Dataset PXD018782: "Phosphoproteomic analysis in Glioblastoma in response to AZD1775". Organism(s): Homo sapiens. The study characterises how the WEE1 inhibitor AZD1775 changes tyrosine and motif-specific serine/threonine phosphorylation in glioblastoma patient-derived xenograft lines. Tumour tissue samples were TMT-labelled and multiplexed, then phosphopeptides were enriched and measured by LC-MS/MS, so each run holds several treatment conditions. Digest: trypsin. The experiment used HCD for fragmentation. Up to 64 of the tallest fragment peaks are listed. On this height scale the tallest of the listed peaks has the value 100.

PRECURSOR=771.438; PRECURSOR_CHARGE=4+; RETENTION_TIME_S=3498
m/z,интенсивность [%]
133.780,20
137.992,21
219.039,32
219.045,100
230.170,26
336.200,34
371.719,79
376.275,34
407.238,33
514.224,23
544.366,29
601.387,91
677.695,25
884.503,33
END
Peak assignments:
* 376.275 = y1
* 544.366 = y3
* 601.387 = y4
* 884.503 = b8
* 230.170 = tag ion
Interpretation: (+229.16)-AAEAVAAAVGTGATTAAVMAAAGIAAIGPAK(+229.16)
Reliability: 0.60
Close rivals: none of these (0.40)